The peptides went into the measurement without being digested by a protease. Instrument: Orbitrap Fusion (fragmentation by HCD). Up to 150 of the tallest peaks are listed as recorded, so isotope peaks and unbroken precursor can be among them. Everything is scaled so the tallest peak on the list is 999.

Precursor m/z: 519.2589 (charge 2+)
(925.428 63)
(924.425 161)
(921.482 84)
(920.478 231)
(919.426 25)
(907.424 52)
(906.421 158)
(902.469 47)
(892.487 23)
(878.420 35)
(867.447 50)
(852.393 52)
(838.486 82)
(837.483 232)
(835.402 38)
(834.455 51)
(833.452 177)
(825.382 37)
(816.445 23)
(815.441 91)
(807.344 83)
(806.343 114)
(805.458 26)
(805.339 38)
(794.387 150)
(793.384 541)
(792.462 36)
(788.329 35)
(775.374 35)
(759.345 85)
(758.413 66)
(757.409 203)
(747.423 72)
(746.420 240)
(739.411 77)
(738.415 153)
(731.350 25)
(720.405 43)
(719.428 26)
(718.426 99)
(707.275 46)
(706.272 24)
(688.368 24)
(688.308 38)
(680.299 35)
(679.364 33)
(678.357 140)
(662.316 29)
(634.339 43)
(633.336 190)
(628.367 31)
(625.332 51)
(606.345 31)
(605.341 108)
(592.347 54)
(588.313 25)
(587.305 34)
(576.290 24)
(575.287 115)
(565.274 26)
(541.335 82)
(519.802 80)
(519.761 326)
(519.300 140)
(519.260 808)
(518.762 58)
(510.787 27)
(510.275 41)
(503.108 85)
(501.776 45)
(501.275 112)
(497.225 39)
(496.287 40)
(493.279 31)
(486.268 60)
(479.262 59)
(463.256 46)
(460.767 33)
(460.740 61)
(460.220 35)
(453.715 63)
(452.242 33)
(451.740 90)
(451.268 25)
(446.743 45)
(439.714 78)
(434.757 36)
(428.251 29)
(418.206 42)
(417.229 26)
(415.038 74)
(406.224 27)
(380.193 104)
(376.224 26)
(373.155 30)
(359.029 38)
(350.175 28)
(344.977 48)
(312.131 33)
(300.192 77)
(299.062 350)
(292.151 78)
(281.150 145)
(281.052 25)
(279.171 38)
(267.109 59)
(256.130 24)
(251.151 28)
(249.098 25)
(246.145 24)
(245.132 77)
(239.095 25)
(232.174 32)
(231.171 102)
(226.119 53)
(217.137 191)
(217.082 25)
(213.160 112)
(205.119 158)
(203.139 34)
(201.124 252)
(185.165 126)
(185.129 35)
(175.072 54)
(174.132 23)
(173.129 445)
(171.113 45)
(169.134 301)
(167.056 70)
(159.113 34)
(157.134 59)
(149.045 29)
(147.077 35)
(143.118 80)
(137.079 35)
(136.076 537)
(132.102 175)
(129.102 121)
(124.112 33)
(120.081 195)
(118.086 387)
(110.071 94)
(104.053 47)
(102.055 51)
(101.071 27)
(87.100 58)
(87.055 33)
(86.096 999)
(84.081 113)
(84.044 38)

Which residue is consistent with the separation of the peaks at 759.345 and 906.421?
The residue mass of phenylalanine (F) is 147.068, which matches the gap of 147.076.

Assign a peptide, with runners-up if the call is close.
1. LMDGRDAFL (0.99)

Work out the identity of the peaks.
86.096: immonium L/I
87.100: immonium L/I isotope
104.053: immonium M
120.081: immonium F
132.102: y1
217.137: a2
245.132: b2
279.171: y2
453.715: b8²⁺
519.260: p²⁺
519.761: p²⁺ isotope
678.357: y6
679.364: y6 isotope
688.308: b6
731.350: a7
759.345: b7
775.374: y7-H2O
793.384: y7
794.387: y7 isotope
878.420: a8
906.421: b8
907.424: b8 isotope
924.425: y8
925.428: y8 isotope
Likely co-fragmented peptide: GLKELSEYV (2+), giving y1 118.086, b2 171.113, y2 281.150, b4 428.251, y4 497.225, b5 541.335, b6 628.367, b7 757.409, y7 867.447, b8 920.478